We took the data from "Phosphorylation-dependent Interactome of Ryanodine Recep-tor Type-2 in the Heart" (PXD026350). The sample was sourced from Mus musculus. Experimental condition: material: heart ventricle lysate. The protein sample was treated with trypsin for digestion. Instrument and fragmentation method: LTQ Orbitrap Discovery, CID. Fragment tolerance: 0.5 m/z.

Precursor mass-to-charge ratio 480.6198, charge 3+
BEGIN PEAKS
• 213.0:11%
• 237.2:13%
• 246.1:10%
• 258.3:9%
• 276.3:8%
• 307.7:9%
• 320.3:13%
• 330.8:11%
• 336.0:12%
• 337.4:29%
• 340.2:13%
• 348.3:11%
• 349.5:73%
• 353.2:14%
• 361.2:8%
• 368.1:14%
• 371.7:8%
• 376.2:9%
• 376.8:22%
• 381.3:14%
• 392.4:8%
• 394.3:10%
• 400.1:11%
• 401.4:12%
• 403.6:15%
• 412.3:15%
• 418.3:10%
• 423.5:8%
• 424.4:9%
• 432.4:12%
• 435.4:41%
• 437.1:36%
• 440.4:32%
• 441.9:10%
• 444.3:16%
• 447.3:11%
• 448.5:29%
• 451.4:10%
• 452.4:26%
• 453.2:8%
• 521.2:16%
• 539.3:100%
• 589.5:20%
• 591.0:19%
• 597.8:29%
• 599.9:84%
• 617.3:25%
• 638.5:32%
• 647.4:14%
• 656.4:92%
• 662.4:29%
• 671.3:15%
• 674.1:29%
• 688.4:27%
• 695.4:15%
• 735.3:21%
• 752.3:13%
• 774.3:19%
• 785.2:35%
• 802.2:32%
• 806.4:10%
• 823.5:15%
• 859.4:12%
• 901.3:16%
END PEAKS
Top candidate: KLDLFANVVH[Carbamidomethyl]VK
Certainty: 0.90
Error: +5.5 ppm | Bonds covered: 8 of 11 | Source protein: Isocitrate dehydrogenase [NAD] subunit, mitochondrial (Idh3b, Q91VA7) | Protein's organism: Mus musculus
Matched peaks:
mz,ion
539.3,y(4)
656.4,y(11)^2
599.9,y(10)^2
638.5,y(5)
802.2,b(7)
440.4,y(3)
597.8,b(10)^2
688.4,b(6)
617.3,b(5)
376.8,y(6)^2
521.2,y(4)-18
823.5,y(7)
412.3,y(7)^2
647.4,b(11)^2 or y(11)-18^2
752.3,y(6)
451.4,b(8)^2
246.1,y(2)